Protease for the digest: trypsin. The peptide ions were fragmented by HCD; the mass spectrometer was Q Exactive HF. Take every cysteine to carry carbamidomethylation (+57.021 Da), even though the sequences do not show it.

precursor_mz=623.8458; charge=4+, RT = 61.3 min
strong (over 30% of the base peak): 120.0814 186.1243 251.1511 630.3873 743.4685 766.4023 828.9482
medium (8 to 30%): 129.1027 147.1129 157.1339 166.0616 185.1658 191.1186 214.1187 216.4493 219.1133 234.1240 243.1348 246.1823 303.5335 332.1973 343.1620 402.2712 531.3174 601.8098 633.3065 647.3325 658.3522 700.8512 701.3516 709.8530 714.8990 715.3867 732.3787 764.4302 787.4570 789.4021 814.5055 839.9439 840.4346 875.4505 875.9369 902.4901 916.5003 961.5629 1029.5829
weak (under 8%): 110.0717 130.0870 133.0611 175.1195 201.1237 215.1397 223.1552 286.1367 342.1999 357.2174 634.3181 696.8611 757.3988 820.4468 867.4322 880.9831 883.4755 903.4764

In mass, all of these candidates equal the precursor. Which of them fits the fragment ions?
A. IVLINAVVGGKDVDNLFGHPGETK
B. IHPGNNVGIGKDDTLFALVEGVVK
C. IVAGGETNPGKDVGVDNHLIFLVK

B: IHPGNNVGIGKDDTLFALVEGVVK. Series b and y, matched ions: 2 for A, 19 for B and 2 for C.

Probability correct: 99%
Identified fragments: 110.0717 is imm. H | 120.0814 is imm. F | 129.1027 is y1-H2O | 130.0870 is y1-NH3 | 147.1129 is y1 | 186.1243 is internal-GK | 191.1186 is internal-FA-CO | 214.1187 is internal-NV | 215.1397 is internal-TL | 219.1133 is internal-FA | 223.1552 is a2 | 246.1823 is y2 | 251.1511 is b2 | 332.1973 is internal-LFA | 402.2712 is y4 | 531.3174 is y5 | 601.8098 is b12++ | 630.3873 is y6 | 633.3065 is b6 | 700.8512 is b14-H2O++ | 701.3516 is b14-NH3++ | 709.8530 is b14++ | 732.3787 is b7 | 743.4685 is y7 | 757.3988 is b15-H2O++ | 766.4023 is b15++ | 789.4021 is b8 | 814.5055 is y8 | 839.9439 is b16++ | 875.4505 is b17++ | 880.9831 is y17++ | 902.4901 is b9 | 961.5629 is y9